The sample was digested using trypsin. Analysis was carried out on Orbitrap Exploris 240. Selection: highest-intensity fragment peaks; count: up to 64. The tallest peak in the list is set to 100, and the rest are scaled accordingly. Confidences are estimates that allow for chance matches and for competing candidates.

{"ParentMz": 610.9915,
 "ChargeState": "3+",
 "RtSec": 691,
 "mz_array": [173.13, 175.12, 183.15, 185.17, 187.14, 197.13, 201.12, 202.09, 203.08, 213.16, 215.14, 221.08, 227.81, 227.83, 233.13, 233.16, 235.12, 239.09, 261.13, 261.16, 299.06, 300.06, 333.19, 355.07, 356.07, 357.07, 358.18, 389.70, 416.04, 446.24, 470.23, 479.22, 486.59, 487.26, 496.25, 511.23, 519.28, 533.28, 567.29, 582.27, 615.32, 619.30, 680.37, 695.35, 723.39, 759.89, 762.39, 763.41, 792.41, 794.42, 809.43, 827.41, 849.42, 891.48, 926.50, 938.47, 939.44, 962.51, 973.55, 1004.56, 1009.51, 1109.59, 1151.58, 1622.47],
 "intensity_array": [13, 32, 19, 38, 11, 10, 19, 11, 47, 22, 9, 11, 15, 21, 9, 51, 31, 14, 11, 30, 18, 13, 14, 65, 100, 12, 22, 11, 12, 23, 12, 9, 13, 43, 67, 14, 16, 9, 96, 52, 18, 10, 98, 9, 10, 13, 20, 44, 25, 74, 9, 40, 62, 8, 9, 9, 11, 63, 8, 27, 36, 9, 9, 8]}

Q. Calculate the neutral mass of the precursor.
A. Take the m/z, subtract 1.00728, multiply what remains by 3, and you get 1829.953 Da.

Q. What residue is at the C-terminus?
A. Residue: arginine (R).

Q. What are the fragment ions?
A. 175.12: y1 +R | 333.19: y3 +SA | 496.25: y4 +Y | 567.29: y5 +A | 680.37: y6 +L | 827.41: y7 +M[Oxidation] | 519.28: y9++ +PI | 213.16: b2 +LV | 723.39: b6 | 794.42: b7 +A | 891.48: b8 +P | 446.24: b8++ | 1004.56: b9 +I | 1151.58: b10 +M[Oxidation] | 479.22: y4-NH3 | 763.41: y7-CH4SO | 973.55: y9-CH4SO | 185.17: a2 | 358.18: internal PIM[Oxidation] | 511.23: internal PHFE | 582.27: internal PHFEA

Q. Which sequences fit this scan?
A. LVPHFEAPIM[Oxidation]LAYSAR (very strong, 99%)

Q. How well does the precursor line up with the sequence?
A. m/z calculated: 610.9906. Resulting error: +1.6 ppm.